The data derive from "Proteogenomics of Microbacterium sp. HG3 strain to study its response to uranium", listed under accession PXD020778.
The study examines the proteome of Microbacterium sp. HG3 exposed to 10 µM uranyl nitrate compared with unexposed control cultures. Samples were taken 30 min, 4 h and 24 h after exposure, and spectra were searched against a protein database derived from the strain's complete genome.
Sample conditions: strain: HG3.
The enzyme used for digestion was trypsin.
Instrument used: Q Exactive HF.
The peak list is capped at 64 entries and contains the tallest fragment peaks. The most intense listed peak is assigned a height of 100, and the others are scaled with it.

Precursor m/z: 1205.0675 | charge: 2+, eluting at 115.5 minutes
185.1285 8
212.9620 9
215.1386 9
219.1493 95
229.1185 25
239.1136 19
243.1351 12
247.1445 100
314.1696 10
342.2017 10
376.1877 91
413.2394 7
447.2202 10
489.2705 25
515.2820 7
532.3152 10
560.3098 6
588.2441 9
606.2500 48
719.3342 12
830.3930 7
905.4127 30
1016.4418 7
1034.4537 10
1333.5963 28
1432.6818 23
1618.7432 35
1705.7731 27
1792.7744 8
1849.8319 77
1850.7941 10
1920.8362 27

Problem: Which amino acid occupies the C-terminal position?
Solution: D, that is, aspartate.

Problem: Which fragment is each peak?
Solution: 606.2500 y5, 719.3342 y6 +L, 905.4127 y7 +W, 1034.4537 y8 +E, 1333.5963 y11 +EGL, 1432.6818 y12 +V, 1618.7432 y14 +GE, 1705.7731 y15 +S, 1792.7744 y16 +S, 1849.8319 y17 +G, 1920.8362 y18 +A, 247.1445 b2 +FV, 376.1877 b3 +E, 489.2705 b4 +L, 560.3098 b5 +A, 588.2441 y5-H2O, 1016.4418 y8-H2O, 830.3930 b9-H2O, 219.1493 a2, 532.3152 a5, 185.1285 int(LA), 215.1386 int(EL-CO), 229.1185 int(VE), 239.1136 int(HT), 243.1351 int(EL), 314.1696 int(ELA), 342.2017 int(VEL), 413.2394 int(VELA)

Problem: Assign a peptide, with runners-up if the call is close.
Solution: FVELAGSSGEVEGLEWLHTFSD
Probability: 99%

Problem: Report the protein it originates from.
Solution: ATP-binding cassette domain-containing protein (PWF71_05685, A0AAJ5VDD9, Microbacterium maritypicum), residues 625 to 646; number of other genes with the same peptide: 3.

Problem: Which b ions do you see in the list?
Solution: b2, b3, b4 and b5.